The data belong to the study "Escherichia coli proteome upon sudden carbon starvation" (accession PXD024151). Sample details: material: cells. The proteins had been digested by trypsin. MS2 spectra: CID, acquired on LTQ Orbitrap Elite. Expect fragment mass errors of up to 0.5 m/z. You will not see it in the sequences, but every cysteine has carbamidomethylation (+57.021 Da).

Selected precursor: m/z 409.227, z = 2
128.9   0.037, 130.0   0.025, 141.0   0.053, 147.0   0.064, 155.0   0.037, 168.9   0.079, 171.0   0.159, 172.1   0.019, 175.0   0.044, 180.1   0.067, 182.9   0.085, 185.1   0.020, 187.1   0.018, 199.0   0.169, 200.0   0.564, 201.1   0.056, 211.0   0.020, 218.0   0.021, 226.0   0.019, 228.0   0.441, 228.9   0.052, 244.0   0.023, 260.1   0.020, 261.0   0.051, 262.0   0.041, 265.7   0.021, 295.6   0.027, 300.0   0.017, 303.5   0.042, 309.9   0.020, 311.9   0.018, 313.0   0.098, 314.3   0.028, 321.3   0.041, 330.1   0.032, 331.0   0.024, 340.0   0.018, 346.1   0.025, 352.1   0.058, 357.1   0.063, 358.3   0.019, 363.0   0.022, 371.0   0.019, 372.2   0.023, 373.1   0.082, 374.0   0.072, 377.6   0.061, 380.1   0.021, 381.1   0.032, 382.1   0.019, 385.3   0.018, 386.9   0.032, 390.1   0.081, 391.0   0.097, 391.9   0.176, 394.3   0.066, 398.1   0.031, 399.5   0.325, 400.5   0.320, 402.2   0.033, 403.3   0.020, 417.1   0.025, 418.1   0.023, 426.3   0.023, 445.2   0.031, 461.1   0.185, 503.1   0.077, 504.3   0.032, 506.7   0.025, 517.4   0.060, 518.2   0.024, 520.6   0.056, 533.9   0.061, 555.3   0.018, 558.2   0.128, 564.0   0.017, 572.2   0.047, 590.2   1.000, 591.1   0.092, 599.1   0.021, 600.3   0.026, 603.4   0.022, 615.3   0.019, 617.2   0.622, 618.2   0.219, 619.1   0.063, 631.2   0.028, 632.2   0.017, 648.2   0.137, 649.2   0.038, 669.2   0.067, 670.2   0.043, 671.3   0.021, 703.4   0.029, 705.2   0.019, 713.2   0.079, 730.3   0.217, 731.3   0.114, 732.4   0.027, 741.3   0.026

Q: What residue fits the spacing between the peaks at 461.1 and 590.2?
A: The gap is 129.1, which matches glutamate (E), residue mass 129.0.

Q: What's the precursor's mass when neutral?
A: Neutral mass = 2 × (m/z − 1.00728) = 816.439 Da.

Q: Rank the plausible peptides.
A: NLESNLK
Match confidence: secure

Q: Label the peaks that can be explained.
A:
y1	147.0
a2	200.0
b2	228.0
y4	461.1
b5	558.2
y5-H2O	572.2
y5	590.2
y5 isotope	591.1

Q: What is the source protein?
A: Methylglyoxal reductase DkgB (dkgB, Q8X7Z7), residues 227 to 233.

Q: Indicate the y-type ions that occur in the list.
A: y1, y4 and y5.

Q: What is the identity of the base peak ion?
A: The signal at m/z 590.2 corresponds to y5, namely the last 5 residues (ESNLK), charge 1+.